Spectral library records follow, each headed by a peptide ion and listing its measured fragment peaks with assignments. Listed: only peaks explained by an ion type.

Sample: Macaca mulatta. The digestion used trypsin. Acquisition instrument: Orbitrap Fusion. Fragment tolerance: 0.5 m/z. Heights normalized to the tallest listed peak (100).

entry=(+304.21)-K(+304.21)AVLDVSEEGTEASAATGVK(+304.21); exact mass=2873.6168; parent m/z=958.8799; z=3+
451.27[71] <y1>
452.29[14] <y1 13C>
550.33[21] <y2>
568.38[16] <b5^2+>
607.38[57] <y3>
608.37[20] <y3 13C>
708.45[58] <y4>
709.42[33] <y4 13C>
779.43[56] <y5>
780.42[36] <y5 13C>
850.51[30] <y6>
851.50[17] <y6 13C>
934.47[39] <b12^2+>
937.53[40] <y7>
938.47[23] <y7 13C>
969.46[16] <b13^2+>
1008.46[15] <y8>
1013.50[27] <b14^2+>
1039.52[26] <b15-18^2+>
1048.99[25] <b15^2+>
1084.54[89] <b16^2+>
1135.06[67] <b17^2+>
1135.59[57] <b5>
1163.55[22] <b18^2+>
1213.08[100] <b19^2+>
//
Estimated probability: 99%

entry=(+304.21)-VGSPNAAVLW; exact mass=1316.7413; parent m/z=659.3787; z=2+
318.15[29] <y2>
417.25[3] <y3>
548.31[5] <b3>
650.31[11] <parent-18^2+>
830.36[3] <b6>
901.46[9] <b7>
1000.53[100] <b8>
1001.56[27] <b8 13C>
1113.60[6] <b9>
//
Estimated probability: 99%